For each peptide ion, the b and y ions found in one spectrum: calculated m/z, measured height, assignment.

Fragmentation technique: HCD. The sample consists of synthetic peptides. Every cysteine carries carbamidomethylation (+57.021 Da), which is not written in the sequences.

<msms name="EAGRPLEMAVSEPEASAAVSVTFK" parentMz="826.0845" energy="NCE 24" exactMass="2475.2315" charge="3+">
<mz_array>147.113 294.181 395.229 414.210 442.718 478.237 494.297 527.771 571.287 581.329 603.822 624.346 635.808 668.343 680.398 711.859 748.856 751.435 753.389 784.375 822.472 827.891 884.429 898.928 909.504 948.462 955.467 980.541 991.978 1054.535 1109.584 1141.567 1206.636 1270.610 1335.679 1422.711 1496.705</mz_array>
<intensity_array>21 40 173 20 37 243 83 217 64 136 999 19 70 32 108 43 19 190 44 54 152 40 55 48 274 25 233 147 28 293 64 104 855 625 28 114 26</intensity_array>
<label>"y1" "y2" "y3" "b4" "b8++" "b9++" "y4" "b10++" "b11++" "y5" "y12++" "b6" "b12++" "y13++" "y6" "y14++" "b14++" "y7" "b7" "b15++" "y8" "b16++" "b8" "b18++" "y9" "b19++" "b9" "y10" "b20++" "b10" "y11" "b11" "y12" "b12" "y13" "y14" "b14"</label>
</msms>

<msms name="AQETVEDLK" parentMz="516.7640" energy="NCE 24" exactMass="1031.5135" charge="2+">
<mz_array>147.113 200.103 260.197 329.146 481.245 504.266 529.262 603.335 704.383 833.425</mz_array>
<intensity_array>196 822 156 156 226 222 113 132 389 999</intensity_array>
<label>"y1" "b2" "y2" "b3" "y8++" "y4" "b5" "y5" "y6" "y7"</label>
</msms>

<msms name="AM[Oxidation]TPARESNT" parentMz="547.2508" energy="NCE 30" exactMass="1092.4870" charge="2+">
<mz_array>120.066 219.080 234.108 320.127 387.184 387.691 438.215 487.722 606.284 677.321 773.361 774.374 860.393 875.422 974.436</mz_array>
<intensity_array>84 623 36 287 30 104 46 50 38 43 34 999 65 645 67</intensity_array>
<label>"y1" "b2" "y2" "b3" "b7++" "y7++" "y8++" "b9++" "y5" "y6" "b7" "y7" "b8" "y8" "b9"</label>
</msms>

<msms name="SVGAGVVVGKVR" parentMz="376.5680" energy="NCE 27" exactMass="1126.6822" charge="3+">
<mz_array>175.119 187.108 230.156 244.129 274.187 279.690 315.166 329.224 372.188 378.758 402.282 407.269 442.787 459.304 471.298 520.832 558.372 657.441 756.509 813.531 884.568 941.589</mz_array>
<intensity_array>89 362 15 52 45 71 5 251 5 82 54 325 118 777 921 22 894 999 44 136 2 4</intensity_array>
<label>"y1" "b2" "y4++" "b3" "y2" "y5++" "b4" "y6++" "b5" "y7++" "y3" "y8++" "y9++" "y4" "y10++" "y11++" "y5" "y6" "y7" "y8" "y9" "y10"</label>
</msms>

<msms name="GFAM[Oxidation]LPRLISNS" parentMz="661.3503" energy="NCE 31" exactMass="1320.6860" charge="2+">
<mz_array>106.050 205.097 220.093 276.134 307.125 395.207 423.170 451.749 536.254 559.305 633.307 689.394 786.447 789.408 899.531 902.492 1015.576 1046.566 1102.608 1117.603</mz_array>
<intensity_array>25 247 127 321 70 44 189 80 74 16 19 43 999 53 316 120 251 143 97 114</intensity_array>
<label>"y1" "b2" "y2" "b3" "y3" "b7++" "b4" "b8++" "b5" "y10++" "b6" "y6" "y7" "b7" "y8" "b8" "b9" "y9" "b10" "y10"</label>
</msms>

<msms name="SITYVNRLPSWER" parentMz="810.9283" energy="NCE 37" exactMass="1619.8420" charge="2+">
<mz_array>175.119 201.123 302.171 304.162 674.326 710.870 787.410 834.447 947.531 1446.738</mz_array>
<intensity_array>999 542 470 68 577 64 278 232 65 147</intensity_array>
<label>"y1" "b2" "b3" "y2" "y5" "y11++" "y6" "b7" "b8" "b12"</label>
</msms>

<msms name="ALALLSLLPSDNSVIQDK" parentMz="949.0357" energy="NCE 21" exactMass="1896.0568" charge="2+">
<mz_array>147.113 185.128 256.166 262.140 369.250 390.198 482.334 569.366 682.450 764.914 795.534 856.975 892.587 1102.537 1215.622 1415.738 1528.822</mz_array>
<intensity_array>38 20 27 92 252 133 489 106 410 24 954 28 19 999 251 199 34</intensity_array>
<label>"y1" "b2" "b3" "y2" "b4" "y3" "b5" "b6" "b7" "y14++" "b8" "y16++" "b9" "y10" "y11" "y13" "y14"</label>
</msms>

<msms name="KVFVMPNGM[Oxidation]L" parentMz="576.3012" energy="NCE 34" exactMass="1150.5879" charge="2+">
<mz_array>132.102 228.171 279.137 336.159 351.704 375.239 408.725 437.236 450.202 474.307 510.754 547.254 605.348 678.295 702.401 777.363 816.444 873.465 1020.501</mz_array>
<intensity_array>280 191 284 126 23 174 97 326 51 434 19 999 778 375 32 9 69 463 79</intensity_array>
<label>"y1" "b2" "y2" "y3" "b6++" "b3" "b7++" "b8++" "y4" "b4" "b9++" "y5" "b5" "y6" "b6" "y7" "b7" "b8" "b9"</label>
</msms>

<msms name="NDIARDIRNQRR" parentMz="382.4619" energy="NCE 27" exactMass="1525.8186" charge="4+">
<mz_array>175.119 230.077 230.143 243.812 281.507 287.164 319.849 343.161 343.167 365.215 371.883 395.562 421.757 433.257 471.599 479.270 570.299 685.326</mz_array>
<intensity_array>29 8 1 2 999 4 4 5 5 1 2 22 69 55 87 4 3 108</intensity_array>
<label>"y1" "b2" "y3++" "y5+++" "y6+++" "y4++" "y7+++" "b3" "b6++" "y5++" "y8+++" "y9+++" "y6++" "y10+++" "y11+++" "y7++" "b5" "b6"</label>
</msms>

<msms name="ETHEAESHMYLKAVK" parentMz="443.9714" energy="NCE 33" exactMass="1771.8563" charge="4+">
<mz_array>147.113 159.113 223.160 231.098 246.181 317.218 330.525 359.536 361.234 368.156 426.754 445.313 461.188 495.284 514.929 526.709 538.800 548.612 558.397 568.236 603.321 638.840 697.279 703.361 721.461 784.311 852.501</mz_array>
<intensity_array>999 76 55 52 352 654 140 205 68 93 79 366 106 266 131 103 198 61 193 88 114 49 48 978 211 37 153</intensity_array>
<label>"y1" "y3++" "y4++" "b2" "y2" "y3" "y8+++" "y9+++" "y6++" "b3" "y7++" "y4" "b8++" "y8++" "y13+++" "b9++" "y9++" "y14+++" "y5" "b5" "y10++" "y11++" "b6" "y12++" "y6" "b7" "y7"</label>
</msms>

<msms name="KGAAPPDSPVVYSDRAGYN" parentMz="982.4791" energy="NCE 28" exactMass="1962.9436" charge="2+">
<mz_array>133.061 186.124 257.161 296.124 328.198 425.251 522.303 580.284 620.801 637.330 664.318 695.311 724.362 770.357 770.891 782.343 806.410 818.884 821.415 834.921 854.402 916.452 918.432 920.484 945.406 1019.552 1044.474 1143.543 1182.615 1240.596 1327.628 1384.674 1442.655 1539.707 1636.760</mz_array>
<intensity_array>3 7 36 4 300 53 4 63 3 123 4 9 47 30 25 29 10 999 4 11 32 43 16 14 46 20 26 4 8 60 70 10 4 9 6</intensity_array>
<label>"y1" "b2" "b3" "y2" "b4" "b5" "b6" "y5" "y11++" "b7" "y12++" "y6" "b8" "y14++" "b15++" "y7" "b16++" "y15++" "b9" "b17++" "y16++" "b18++" "y18++" "b10" "y8" "b11" "y9" "y10" "b12" "y11" "y12" "b14" "y13" "y14" "y15"</label>
</msms>